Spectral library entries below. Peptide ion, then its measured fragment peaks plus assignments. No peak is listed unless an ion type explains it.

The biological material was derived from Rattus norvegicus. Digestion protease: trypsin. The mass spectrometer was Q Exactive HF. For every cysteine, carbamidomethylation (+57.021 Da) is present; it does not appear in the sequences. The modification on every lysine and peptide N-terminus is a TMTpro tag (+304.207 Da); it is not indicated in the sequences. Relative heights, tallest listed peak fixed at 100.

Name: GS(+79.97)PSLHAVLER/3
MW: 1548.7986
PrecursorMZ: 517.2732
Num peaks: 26
110.071 96 imm. H
175.119 28 y1
181.108 5 int. HA-CO
209.103 11 int. HA
287.135 5 y2-NH3
294.177 7 y5^2
304.161 4 y2
305.214 4 cleaved tag
308.172 5 int. HAV
362.235 4 b1
400.218 5 y3-NH3
417.245 10 y3
419.250 6 y7^2
431.257 40 b2-H3PO4
468.764 5 b7-H3PO4^2
482.233 6 b6^2
587.350 100 y5
615.341 23 b4-H3PO4
695.308 16 b4-H2O
724.409 97 y6
728.425 24 b5-H3PO4
808.390 9 b5-H2O
837.493 13 y7
865.483 8 b6-H3PO4
924.525 17 y8
1021.577 17 y9
Assignment confidence: confident, 99%

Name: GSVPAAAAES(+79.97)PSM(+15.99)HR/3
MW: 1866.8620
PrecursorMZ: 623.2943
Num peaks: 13
110.071 17 imm. H
175.119 28 y1
240.134 17 int. PAA
449.267 23 b2
520.341 18 a3
548.336 100 b3
579.299 17 y5-CH4SO
643.297 30 y5
645.389 32 b4
712.319 17 y6-H3PO4
716.427 70 b5
787.463 35 b6
912.399 16 y8-H3PO4
Assignment confidence: confident, 98%